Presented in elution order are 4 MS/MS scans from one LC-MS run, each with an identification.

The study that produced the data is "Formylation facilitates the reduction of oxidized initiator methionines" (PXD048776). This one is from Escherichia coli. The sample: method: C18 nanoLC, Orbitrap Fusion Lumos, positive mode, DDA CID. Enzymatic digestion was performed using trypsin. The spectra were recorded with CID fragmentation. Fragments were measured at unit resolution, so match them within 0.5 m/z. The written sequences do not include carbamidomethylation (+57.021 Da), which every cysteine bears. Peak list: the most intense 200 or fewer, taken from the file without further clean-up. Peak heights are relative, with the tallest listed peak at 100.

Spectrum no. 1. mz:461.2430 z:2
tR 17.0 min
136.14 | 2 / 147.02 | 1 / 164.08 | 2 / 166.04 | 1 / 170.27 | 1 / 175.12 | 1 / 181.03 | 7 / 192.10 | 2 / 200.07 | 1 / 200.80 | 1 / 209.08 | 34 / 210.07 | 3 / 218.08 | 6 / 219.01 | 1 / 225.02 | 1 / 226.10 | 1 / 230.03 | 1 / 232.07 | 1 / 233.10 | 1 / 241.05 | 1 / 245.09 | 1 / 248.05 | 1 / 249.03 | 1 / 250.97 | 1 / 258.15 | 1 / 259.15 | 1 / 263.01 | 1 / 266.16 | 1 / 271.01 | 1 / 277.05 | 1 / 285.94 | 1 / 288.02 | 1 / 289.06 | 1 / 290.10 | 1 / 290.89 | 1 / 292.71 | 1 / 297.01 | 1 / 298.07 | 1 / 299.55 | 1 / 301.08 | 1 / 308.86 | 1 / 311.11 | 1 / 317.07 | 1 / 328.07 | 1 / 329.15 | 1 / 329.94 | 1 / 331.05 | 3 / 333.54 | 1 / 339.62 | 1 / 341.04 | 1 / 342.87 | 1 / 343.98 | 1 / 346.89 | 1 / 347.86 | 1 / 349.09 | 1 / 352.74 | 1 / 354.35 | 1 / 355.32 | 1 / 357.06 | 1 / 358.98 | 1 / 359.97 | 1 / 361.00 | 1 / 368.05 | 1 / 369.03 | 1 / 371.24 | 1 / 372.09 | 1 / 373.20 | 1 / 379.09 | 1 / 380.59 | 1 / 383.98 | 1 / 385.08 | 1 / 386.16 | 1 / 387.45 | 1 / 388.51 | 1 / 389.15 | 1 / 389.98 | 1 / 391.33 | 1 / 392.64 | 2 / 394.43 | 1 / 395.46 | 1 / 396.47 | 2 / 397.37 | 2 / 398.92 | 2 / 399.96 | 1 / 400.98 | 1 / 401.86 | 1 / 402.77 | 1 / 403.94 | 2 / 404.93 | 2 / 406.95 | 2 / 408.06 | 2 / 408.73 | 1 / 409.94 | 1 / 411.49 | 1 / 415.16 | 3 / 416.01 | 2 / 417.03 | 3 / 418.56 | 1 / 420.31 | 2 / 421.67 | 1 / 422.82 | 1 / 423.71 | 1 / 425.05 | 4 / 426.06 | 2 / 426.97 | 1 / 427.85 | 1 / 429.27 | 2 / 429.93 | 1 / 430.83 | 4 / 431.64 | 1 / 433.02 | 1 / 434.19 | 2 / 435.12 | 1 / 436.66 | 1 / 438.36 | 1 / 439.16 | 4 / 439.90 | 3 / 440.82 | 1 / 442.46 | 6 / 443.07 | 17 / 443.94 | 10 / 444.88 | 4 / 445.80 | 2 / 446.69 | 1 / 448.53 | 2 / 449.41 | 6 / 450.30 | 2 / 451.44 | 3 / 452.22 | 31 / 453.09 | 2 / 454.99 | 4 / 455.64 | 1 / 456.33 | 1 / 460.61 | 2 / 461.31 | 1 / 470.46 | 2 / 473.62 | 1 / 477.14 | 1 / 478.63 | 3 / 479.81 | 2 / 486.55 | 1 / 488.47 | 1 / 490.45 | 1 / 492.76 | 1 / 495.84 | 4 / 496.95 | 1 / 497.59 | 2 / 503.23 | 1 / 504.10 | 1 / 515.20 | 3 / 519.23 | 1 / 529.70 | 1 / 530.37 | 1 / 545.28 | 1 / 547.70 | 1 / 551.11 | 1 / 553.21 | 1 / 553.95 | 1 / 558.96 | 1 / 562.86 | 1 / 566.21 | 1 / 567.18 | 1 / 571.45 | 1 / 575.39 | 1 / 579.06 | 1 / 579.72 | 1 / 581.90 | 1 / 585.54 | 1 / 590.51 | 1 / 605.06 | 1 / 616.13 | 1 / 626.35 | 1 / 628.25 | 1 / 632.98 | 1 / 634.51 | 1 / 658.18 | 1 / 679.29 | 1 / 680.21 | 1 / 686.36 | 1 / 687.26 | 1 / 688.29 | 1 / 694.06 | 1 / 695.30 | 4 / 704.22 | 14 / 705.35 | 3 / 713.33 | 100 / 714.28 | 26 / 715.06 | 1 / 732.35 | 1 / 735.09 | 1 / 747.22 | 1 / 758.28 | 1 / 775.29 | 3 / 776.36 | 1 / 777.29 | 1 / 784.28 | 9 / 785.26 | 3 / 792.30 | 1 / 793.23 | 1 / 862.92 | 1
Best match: HAPTPAEAK 0.99
Explained intensity: 52%
From protein: DNA gyrase subunit A (gyrA, P0AES4)
Protein positions: 399-407
Protein's organism: Escherichia coli
Measured neutral mass: 920.471 Da
What each peak is: 218.08 (y2) | 515.20 (y5) | 713.33 (y7) | 784.28 (y8) | 209.08 (b2) | 704.22 (b7) | 775.29 (b8) | 695.30 (y7-H2O) | 181.03 (a2) | 452.22 (p-H2O++) | 705.35 (b7 isotope) | 714.28 (y7 isotope) | 776.36 (b8 isotope) | 785.26 (y8 isotope)

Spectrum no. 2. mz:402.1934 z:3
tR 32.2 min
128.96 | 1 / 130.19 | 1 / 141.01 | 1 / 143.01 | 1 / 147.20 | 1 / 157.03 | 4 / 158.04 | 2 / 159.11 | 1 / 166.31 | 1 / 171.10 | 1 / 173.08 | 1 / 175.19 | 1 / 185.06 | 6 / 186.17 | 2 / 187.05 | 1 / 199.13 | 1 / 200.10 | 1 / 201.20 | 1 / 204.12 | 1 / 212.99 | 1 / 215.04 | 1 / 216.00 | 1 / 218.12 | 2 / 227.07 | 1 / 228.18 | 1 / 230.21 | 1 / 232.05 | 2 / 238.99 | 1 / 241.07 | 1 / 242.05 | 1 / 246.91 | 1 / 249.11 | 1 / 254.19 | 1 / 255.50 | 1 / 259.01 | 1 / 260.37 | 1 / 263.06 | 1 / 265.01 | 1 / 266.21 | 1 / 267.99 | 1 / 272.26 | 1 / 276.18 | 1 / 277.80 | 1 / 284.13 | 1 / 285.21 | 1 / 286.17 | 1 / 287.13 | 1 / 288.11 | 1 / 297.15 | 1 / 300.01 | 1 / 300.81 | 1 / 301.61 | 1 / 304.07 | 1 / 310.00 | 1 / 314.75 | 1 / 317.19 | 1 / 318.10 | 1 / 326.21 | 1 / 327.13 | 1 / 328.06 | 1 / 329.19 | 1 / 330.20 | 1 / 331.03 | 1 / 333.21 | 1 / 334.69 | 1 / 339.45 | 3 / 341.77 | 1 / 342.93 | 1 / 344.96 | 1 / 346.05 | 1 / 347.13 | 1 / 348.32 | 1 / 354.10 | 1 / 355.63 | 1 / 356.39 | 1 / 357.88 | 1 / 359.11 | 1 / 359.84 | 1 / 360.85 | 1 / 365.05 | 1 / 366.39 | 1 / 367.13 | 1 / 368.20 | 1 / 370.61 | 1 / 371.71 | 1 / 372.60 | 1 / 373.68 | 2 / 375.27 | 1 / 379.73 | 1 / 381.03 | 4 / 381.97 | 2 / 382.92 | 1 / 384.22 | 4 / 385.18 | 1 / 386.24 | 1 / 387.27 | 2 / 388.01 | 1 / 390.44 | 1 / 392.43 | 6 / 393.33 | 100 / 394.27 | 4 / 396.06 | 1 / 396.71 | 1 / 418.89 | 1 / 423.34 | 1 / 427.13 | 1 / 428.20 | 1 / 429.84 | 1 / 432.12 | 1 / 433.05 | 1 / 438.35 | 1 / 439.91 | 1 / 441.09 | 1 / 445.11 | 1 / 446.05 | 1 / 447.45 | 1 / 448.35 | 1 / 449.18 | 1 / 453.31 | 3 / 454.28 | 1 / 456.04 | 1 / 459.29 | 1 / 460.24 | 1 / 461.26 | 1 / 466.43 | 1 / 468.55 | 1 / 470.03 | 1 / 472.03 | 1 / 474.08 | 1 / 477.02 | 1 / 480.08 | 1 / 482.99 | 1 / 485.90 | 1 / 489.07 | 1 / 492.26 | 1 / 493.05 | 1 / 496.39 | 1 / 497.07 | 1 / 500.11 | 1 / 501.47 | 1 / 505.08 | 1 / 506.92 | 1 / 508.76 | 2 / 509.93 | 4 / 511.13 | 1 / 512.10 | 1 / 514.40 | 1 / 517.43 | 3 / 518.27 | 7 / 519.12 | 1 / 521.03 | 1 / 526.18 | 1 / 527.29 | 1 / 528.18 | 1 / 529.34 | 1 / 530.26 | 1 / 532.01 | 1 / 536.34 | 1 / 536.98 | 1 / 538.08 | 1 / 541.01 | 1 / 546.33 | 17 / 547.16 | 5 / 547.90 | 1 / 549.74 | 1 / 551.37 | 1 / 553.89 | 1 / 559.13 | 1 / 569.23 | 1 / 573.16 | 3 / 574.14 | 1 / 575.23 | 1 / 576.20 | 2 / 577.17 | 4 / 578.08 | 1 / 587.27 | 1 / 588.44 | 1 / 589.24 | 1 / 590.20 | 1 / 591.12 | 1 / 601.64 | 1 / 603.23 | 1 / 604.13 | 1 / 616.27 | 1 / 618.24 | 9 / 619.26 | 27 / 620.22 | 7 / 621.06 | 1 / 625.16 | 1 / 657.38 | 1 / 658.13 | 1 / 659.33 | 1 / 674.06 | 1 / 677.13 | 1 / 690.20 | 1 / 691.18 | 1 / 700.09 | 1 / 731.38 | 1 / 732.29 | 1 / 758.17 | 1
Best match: LGEFTM[+15.9949]PEHK 0.90
Explained intensity: 7%
From protein: Right origin-binding protein (rob, P0ACI1)
Protein positions: 120-129
Protein's organism: Escherichia coli
Measured neutral mass: 1203.558 Da
What each peak is: 453.31 (y7++) | 546.33 (y9++) | 508.76 (y8-H2O++)

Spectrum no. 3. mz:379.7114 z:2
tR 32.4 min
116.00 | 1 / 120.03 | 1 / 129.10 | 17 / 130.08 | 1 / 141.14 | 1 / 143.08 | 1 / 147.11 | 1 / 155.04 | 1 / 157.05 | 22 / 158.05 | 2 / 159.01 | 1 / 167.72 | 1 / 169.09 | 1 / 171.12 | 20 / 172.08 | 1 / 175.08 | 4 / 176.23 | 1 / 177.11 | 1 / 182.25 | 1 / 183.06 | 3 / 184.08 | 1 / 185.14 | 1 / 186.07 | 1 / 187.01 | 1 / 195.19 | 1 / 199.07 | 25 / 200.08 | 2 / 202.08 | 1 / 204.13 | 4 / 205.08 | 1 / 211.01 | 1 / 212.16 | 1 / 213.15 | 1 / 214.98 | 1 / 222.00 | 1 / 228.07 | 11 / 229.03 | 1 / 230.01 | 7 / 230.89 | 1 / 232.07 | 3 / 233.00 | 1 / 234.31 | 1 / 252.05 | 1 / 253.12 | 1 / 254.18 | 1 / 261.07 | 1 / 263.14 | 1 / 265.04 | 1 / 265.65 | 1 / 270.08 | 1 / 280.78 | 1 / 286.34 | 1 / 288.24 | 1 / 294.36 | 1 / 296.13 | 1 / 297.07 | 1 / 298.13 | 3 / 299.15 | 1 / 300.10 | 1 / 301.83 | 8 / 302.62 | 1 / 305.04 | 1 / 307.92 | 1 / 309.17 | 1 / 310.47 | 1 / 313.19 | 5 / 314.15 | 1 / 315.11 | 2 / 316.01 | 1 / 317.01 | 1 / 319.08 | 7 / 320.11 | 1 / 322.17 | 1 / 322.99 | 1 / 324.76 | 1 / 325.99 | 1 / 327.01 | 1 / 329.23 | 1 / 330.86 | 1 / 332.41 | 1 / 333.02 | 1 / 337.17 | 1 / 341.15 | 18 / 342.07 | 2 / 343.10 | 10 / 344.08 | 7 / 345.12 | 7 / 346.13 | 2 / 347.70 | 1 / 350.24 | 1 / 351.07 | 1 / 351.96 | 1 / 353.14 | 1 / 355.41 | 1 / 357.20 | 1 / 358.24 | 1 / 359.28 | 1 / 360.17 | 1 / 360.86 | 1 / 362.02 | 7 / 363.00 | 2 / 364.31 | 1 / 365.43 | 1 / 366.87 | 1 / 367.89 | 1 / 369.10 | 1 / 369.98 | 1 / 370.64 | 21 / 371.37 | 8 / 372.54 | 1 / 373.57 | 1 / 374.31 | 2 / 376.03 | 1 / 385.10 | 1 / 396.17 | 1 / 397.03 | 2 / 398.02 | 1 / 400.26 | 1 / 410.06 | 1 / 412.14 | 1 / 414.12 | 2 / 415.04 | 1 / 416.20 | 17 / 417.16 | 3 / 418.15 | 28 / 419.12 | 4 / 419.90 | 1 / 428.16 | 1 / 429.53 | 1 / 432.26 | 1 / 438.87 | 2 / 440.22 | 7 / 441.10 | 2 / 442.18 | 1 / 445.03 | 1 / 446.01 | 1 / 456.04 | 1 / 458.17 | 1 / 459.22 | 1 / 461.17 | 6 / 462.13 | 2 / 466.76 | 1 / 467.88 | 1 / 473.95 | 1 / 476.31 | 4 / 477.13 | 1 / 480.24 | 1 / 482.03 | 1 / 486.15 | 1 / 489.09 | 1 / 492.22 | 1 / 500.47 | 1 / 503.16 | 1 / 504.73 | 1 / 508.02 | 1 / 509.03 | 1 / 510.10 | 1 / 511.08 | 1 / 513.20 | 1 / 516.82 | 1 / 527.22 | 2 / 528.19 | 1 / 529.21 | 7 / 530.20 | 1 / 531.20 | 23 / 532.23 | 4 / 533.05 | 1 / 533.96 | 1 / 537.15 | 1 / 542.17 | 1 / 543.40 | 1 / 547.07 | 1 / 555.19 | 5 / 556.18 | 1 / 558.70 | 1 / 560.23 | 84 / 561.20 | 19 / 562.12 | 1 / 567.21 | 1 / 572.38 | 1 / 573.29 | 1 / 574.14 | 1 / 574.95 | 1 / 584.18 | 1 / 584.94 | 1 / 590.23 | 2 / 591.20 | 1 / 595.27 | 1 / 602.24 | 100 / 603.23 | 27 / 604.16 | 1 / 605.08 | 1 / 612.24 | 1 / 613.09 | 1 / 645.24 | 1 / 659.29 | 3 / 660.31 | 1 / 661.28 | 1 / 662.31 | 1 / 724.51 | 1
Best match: DNIALGR 0.90
Explained intensity: 17%
From protein: Chain length determinant protein (wzzB, P76372)
Protein positions: 169-175
Protein's organism: Escherichia coli
Measured neutral mass: 757.408 Da
What each peak is: 175.08 (y1) | 232.07 (y2) | 345.12 (y3) | 416.20 (y4) | 529.21 (y5) | 230.01 (b2) | 343.10 (b3) | 414.12 (b4) | 527.22 (b5) | 157.05 (y1-H2O) | 397.03 (b4-NH3) | 315.11 (a3) | 370.64 (p-H2O++) | 398.02 (b4-NH3 isotope) | 415.04 (b4 isotope) | 417.16 (y4 isotope) | 528.19 (b5 isotope) | 530.20 (y5 isotope)

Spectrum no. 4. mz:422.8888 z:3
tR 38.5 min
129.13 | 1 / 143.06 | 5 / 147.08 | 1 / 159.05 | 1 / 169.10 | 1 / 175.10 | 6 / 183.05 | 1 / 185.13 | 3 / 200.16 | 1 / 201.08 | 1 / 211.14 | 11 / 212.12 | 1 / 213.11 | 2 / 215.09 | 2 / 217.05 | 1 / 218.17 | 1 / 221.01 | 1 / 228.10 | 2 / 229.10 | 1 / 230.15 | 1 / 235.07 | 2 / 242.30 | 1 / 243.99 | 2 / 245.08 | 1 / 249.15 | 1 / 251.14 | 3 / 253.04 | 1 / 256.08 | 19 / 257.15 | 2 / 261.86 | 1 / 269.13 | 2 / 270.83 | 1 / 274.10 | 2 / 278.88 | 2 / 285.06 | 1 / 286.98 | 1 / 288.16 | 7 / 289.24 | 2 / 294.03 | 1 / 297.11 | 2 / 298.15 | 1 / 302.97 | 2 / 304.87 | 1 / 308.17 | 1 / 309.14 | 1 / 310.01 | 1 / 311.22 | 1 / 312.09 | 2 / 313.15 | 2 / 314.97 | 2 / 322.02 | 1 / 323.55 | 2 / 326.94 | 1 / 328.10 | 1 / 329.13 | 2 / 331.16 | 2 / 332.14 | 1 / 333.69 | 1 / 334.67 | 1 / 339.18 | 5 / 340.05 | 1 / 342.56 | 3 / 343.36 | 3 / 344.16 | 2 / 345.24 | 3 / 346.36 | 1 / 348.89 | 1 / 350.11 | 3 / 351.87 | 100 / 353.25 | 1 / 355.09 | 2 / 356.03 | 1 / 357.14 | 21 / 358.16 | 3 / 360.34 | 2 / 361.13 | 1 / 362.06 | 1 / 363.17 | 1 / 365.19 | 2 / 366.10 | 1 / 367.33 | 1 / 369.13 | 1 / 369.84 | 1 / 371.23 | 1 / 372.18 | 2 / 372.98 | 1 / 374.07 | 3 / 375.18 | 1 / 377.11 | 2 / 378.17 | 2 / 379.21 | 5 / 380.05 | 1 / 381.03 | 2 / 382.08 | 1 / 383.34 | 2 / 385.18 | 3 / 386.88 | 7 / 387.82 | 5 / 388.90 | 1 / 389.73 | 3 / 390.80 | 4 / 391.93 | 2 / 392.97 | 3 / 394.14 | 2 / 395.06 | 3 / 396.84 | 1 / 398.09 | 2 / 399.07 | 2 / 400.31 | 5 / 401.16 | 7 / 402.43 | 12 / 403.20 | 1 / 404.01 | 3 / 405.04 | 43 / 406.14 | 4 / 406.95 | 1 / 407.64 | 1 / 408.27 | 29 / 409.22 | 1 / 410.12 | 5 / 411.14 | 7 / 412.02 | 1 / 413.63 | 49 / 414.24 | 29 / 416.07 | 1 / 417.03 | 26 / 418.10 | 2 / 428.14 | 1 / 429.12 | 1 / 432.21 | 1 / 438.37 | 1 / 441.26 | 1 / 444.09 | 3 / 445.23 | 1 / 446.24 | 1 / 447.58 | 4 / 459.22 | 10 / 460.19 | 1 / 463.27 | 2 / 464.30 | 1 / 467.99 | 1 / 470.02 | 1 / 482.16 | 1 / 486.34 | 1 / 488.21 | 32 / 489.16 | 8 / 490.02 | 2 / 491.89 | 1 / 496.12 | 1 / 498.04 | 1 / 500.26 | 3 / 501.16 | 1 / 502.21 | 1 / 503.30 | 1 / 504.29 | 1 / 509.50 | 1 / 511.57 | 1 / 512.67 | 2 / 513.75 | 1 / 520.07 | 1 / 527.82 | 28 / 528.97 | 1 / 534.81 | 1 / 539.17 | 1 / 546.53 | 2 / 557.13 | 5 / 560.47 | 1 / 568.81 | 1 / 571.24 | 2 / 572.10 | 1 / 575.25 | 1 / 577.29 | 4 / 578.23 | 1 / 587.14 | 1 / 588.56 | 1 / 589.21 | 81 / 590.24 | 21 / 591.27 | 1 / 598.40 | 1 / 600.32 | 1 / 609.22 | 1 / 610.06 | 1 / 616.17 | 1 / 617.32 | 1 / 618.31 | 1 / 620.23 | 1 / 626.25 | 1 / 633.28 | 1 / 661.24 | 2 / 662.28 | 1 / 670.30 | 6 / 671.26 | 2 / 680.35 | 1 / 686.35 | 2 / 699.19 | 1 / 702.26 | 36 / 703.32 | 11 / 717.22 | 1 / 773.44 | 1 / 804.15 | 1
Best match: IVHLGCGAFHR 0.90
Explained intensity: 15%
From protein: D-mannonate oxidoreductase (uxuB, P39160)
Protein positions: 25-35
Protein's organism: Escherichia coli
Measured neutral mass: 1265.645 Da
What each peak is: 175.10 (y1) | 312.09 (y2) | 459.22 (y3) | 402.43 (y7++) | 527.82 (y9++) | 577.29 (y10++) | 350.11 (b3) | 405.04 (b8++) | 185.13 (a2) | 417.03 (p-H2O+++) | 460.19 (y3 isotope)